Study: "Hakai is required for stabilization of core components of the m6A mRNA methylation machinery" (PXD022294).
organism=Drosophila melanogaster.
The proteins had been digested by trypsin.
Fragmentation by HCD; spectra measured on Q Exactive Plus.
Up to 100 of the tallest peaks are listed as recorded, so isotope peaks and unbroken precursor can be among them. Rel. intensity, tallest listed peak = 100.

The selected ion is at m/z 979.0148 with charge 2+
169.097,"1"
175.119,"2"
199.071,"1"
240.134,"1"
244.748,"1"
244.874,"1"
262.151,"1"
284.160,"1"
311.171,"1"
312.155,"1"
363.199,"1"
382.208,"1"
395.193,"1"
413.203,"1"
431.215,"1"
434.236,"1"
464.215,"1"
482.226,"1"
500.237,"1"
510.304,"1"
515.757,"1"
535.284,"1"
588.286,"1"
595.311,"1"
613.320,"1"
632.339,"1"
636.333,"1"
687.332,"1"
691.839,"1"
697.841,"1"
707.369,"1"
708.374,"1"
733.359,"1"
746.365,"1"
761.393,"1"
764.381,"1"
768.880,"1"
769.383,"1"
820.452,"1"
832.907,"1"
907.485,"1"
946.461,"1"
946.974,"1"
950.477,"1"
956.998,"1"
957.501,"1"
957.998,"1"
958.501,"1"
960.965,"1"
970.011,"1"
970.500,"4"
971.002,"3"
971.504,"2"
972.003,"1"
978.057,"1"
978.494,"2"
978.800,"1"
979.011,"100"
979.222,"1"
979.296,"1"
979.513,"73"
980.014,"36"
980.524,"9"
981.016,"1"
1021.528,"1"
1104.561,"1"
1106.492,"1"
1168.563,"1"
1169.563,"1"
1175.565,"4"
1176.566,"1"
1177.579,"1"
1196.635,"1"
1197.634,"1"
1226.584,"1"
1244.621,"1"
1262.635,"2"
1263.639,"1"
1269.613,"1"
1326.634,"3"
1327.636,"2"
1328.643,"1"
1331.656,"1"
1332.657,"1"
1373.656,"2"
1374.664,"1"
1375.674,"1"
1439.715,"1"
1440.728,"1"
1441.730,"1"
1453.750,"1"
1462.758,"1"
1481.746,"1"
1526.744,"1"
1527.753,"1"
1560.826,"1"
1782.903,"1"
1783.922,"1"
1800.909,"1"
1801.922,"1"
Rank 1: RIAYQESSQTFAVSTLR (prob. 99%)
Theoretical neutral mass: 1956.0065 Da
Mass error: +4.4 ppm
Bond coverage: 7 of 16
Source protein: DNA damage-binding protein 1 (pic, Q9XYZ5)
Location: 722-738
Measured neutral mass: 1956.015 Da
Residues the ladder does not order: I2-Y4, S7-A12, S14-L16
Labelled peaks: 979.011 = parent 2+ | 979.513 = parent 2+ iso1 | 980.014 = parent 2+ iso2 | 980.524 = parent 2+ iso3 | 970.500 = parent-NH3 2+ | 971.002 = parent-NH3 2+ iso1 | 971.504 = parent-NH3 2+ iso2 | 175.119 = y1 | 970.011 = parent-H2O 2+ | 1196.635 = y11 | 972.003 = parent-NH3 2+ iso3 | 1481.746 = b13 | 761.393 = b6 | 464.215 = internal-SQTF | 1800.909 = y16 | 691.839 = b12 2+ | 1801.922 = y16 iso1 | 1782.903 = b16 | 1197.634 = y11 iso1 | 1453.750 = y13 | 632.339 = b5